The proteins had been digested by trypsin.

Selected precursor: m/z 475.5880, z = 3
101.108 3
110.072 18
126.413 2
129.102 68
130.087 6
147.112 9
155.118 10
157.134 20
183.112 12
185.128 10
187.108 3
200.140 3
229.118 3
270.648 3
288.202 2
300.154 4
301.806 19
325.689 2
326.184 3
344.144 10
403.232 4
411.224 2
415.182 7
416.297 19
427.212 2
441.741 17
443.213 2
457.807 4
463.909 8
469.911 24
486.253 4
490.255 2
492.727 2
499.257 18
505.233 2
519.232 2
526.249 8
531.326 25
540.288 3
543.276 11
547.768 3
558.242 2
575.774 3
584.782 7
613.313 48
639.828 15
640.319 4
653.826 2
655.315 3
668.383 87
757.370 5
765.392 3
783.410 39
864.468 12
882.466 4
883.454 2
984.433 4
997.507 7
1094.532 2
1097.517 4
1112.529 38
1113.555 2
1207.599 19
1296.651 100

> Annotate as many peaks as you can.
  147.112 y1 +K
  416.297 y3 +RI
  531.326 y4 +D
  668.383 y5 +H
  783.410 y6 +D
  882.466 y7 +V
  441.741 y7^2+
  997.507 y8 +D
  499.257 y8^2+
  1112.529 y9 +D
  613.313 y10^2+ +L
  1296.651 y11 +A
  200.140 b2 +KA
  543.276 b5 +LDD
  757.370 b7 +VD
  505.233 b9^2+ +HD
  639.828 b11^2+ +RI
  129.102 y1-18
  130.087 y1-17
  325.689 y5-18^2+
  326.184 y5-17^2+
  765.392 y6-18
  864.468 y7-18
  490.255 y8-18^2+
  1094.532 y9-18
  547.768 y9-18^2+
  1207.599 y10-18
  640.319 y11-17^2+
  183.112 b2-17
  411.224 b4-17
  526.249 b5-17
  101.108 a1
  469.911 precursor-17^3+
  157.134 int. AL-28
  185.128 int. AL
  229.118 int. LD
  300.154 int. ALD
  344.144 int. LDD
  415.182 int. ALDD
  443.213 int. LDDV
  110.072 imm H

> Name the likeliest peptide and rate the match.
KALDDVDHDRIK - near certain